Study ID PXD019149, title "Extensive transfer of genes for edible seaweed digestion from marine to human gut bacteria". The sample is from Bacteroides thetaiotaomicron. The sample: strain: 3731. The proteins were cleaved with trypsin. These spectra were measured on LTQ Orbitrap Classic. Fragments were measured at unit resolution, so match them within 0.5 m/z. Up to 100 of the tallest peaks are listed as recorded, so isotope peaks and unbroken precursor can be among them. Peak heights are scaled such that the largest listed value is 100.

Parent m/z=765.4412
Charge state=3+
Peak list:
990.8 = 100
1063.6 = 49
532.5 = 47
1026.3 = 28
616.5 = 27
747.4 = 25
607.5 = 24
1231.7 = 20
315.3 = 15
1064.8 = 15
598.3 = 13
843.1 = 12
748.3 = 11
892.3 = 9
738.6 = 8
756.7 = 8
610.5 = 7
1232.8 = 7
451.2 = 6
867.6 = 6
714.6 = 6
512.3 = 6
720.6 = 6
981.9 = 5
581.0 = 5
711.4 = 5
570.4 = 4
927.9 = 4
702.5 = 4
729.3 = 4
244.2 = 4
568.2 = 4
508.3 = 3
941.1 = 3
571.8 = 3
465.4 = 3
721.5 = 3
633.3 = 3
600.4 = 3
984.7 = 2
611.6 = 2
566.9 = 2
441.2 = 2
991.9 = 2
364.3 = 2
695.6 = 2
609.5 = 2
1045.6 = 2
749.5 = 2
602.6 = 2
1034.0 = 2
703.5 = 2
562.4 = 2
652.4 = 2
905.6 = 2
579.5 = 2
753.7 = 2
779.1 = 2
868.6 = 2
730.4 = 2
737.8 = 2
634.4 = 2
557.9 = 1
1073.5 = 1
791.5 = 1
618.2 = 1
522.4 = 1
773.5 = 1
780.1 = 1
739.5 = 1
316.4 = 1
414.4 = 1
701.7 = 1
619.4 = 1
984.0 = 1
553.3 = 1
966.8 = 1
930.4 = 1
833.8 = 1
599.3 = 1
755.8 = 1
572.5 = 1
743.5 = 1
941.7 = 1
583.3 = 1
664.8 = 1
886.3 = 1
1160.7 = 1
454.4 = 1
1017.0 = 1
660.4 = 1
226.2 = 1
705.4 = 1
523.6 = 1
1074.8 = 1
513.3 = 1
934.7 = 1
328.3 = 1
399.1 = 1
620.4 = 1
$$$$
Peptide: VEVIAPKPAPASAPVEQPVVAPK, very high, 99%
Chemical formula: C106H176N26O30
Theoretical neutral mass: 2293.3046 Da
Precursor mass error: -1.2 ppm
Source protein: Translation initiation factor IF-2 (infB, A0A174TVB6)
Organism: Bacteroides thetaiotaomicron
Residues the ladder does not order: V1-I4, K7-A9, P10-S12, P14-V15, P18-V19, P22-K23
Fragment matches: 244.2 y2, 315.3 y3, 441.2 b4, 512.3 b5, 532.5 y10^2, 581.0 b12^2, 607.5 b13-18^2, 609.5 b6, 610.5 y6, 616.5 b13^2, 695.6 y14^2, 714.6 b15^2, 738.6 y7, 739.5 y7 M+1, 843.1 b17^2, 867.6 y8, 868.6 y8 M+1, 892.3 y18^2, 941.1 b19^2, 990.8 b20^2, 1026.3 b21^2, 1045.6 y10-18, 1063.6 y10, 1064.8 y10 M+1, 1231.7 b13, 1232.8 b13 M+1